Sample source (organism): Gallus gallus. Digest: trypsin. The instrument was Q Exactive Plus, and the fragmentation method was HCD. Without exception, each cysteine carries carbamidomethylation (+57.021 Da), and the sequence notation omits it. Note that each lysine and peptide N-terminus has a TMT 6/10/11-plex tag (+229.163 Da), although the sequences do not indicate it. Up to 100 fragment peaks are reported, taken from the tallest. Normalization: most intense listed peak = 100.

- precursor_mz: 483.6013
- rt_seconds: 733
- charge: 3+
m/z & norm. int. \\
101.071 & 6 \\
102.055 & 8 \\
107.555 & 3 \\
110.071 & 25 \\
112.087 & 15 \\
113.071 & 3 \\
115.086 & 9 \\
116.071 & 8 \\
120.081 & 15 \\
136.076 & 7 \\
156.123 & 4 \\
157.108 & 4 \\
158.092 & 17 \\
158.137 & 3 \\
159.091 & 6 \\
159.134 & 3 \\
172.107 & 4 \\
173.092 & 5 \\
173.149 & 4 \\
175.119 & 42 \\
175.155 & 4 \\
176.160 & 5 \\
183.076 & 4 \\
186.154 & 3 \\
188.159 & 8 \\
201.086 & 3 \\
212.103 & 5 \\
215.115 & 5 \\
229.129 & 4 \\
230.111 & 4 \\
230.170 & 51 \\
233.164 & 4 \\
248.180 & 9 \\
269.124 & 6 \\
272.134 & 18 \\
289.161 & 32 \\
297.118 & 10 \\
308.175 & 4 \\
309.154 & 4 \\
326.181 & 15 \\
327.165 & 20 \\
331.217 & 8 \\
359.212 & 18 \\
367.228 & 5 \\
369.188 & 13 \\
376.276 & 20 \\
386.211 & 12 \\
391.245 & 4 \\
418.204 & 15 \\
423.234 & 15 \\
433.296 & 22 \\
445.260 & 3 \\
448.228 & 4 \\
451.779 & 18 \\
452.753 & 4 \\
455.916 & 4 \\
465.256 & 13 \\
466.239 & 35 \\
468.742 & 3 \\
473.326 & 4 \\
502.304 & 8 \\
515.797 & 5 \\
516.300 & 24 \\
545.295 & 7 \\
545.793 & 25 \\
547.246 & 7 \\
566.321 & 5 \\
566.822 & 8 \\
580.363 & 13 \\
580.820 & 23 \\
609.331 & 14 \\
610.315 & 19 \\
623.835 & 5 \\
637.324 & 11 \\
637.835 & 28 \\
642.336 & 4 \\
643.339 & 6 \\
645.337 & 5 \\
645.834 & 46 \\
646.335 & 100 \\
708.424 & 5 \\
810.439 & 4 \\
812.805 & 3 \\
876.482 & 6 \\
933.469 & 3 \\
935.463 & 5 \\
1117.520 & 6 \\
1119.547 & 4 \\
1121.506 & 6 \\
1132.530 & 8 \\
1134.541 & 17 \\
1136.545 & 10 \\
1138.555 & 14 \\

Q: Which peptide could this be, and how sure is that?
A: EWKEEGGR (99%)

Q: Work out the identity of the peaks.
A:
175.119,y1
289.161,y3
418.204,y4
547.246,y5
452.753,y6^2+
545.793,y7^2+
359.212,b1
545.295,b2
451.779,b3^2+
516.300,b4^2+
580.820,b5^2+
609.331,b6^2+
157.108,y1-H2O
158.092,y1-NH3
215.115,y2-NH3
272.134,y3-NH3
331.217,a1
102.055,Imm-E
112.087,Imm-R-NH3
159.091,Imm-W
230.170,whole tag